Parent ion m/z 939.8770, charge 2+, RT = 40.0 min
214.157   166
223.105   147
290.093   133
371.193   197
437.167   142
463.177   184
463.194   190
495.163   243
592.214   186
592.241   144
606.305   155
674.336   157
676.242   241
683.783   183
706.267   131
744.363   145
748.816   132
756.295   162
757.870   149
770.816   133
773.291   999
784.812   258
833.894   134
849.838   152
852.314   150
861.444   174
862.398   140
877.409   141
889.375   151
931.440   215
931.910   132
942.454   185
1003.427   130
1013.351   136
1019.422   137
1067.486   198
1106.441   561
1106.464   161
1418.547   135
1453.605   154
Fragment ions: [(676.242, "y5"), (773.291, "y6"), (290.093, "b3"), (437.167, "b4"), (1106.464, "b10"), (683.783, "b12++"), (1453.605, "b13"), (784.812, "b14++"), (495.163, "y4-H2O"), (463.194, "b9-H2O++"), (463.177, "int(PYSD)")]
Likeliest peptide: SDSFASHPNYPYSDEY (0.75)
Observed mass: 1877.739 Da

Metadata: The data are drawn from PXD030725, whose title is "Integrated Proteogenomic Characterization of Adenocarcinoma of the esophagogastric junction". Source species: Homo sapiens. Sample conditions: material: esophagogastric junction tissue. The peptides come from proteins digested with trypsin. The instrument used was autoflex.